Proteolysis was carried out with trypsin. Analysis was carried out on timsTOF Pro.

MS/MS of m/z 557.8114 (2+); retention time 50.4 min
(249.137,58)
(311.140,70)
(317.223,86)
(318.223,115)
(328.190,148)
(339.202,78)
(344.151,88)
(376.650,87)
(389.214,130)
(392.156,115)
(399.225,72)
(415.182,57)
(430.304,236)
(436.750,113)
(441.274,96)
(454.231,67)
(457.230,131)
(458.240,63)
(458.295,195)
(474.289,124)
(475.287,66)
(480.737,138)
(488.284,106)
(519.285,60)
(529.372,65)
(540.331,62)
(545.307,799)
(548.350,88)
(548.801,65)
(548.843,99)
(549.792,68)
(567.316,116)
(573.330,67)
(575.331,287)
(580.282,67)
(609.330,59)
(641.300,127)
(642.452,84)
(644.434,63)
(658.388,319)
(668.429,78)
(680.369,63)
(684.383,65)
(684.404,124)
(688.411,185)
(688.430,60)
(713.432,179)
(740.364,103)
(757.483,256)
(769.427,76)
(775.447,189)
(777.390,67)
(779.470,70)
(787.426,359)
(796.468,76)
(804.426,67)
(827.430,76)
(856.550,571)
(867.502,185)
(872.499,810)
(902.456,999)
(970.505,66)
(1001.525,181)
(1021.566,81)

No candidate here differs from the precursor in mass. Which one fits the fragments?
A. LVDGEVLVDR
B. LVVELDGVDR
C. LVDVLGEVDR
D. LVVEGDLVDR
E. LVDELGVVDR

E, LVDELGVVDR.

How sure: almost certain, 99%
Peak labels: b3 (328.19), y3 (389.21), int(ELGV) (399.23), int(DELG) (415.18), b4 (457.23), y4 (488.28), y5 (545.31), prec-18^2 (548.80), b6-18 (609.33), y6 (658.39), y7-18 (769.43), y7 (787.43), y8 (902.46), y9 (1001.53)